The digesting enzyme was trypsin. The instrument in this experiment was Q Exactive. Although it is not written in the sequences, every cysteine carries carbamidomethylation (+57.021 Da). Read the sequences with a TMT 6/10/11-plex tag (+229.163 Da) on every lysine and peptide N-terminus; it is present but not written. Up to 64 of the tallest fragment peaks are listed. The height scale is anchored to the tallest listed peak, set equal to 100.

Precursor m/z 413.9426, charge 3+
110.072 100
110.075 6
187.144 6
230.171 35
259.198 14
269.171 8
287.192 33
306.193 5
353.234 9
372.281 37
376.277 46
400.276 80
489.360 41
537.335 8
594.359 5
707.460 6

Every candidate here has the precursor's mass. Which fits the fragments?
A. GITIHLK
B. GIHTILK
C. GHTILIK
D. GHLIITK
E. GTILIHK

B
Ion matches (b and y): 4 for A, 6 for B, 3 for C, 4 for D and 2 for E.

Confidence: very high, 98%
Peak assignments: y1 = 376.277; y2 = 489.360; b1 = 287.192; b2 = 400.276; b3 = 537.335; b3^2 = 269.171; a1 = 259.198; a2 = 372.281; Imm-H = 110.072; cleaved tag = 230.171